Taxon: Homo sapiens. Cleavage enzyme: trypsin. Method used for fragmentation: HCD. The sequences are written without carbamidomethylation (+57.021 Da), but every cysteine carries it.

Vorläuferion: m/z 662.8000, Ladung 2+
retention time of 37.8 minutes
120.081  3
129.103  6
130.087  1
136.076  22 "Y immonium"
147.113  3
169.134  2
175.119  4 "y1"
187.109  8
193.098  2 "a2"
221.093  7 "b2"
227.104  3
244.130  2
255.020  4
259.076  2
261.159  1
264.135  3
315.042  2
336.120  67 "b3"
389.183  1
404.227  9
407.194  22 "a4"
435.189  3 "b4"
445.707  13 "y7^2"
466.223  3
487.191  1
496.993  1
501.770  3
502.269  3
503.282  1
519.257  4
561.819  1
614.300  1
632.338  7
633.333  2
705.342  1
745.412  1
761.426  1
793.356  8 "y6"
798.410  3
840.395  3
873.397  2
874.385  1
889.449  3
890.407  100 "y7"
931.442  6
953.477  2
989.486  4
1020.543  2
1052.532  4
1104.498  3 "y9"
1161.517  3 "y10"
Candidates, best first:
#1 YGDVPCLDQ[+0.9840]TR - 99%
Mods: deamidation on Q9; Error: +6.7 ppm; Bond coverage: 6 of 10; Measured neutral mass: 1323.585 Da